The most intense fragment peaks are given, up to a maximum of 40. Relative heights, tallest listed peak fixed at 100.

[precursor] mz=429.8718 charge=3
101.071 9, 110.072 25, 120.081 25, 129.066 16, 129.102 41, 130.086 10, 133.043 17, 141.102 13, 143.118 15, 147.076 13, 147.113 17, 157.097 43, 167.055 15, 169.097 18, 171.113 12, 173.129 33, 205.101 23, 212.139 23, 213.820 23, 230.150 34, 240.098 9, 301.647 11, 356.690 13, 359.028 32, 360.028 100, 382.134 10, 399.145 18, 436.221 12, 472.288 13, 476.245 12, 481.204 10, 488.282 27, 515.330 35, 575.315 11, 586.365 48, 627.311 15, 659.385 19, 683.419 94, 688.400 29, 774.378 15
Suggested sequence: TMDDLHVTNNK (0.90)
Modified residues: none; Chemical formula: C52H86N16O20S; Monoisotopic mass: 1286.5925 Da; Error: +0.8 ppm; Intensity explained: 16%
Explained peaks: {"y1": 147.113, "y4": 476.245, "y5": 575.315, "y6(2+)": 356.690, "y1-H2O": 129.102, "y1-NH3": 130.086, "a2": 205.101, "H immonium": 110.072}

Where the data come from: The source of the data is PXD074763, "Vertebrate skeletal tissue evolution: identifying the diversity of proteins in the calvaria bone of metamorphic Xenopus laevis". The sample under study is from Xenopus laevis. Recorded for this sample: material: calvaria bone (frontoparietal); time: stage NF60 (metamorphic tadpole). The protease here was trypsin. Instrument: Q Exactive HF-X. The peak lists were processed by MaxQuant, which moves fragments of known charge to their 1+ m/z.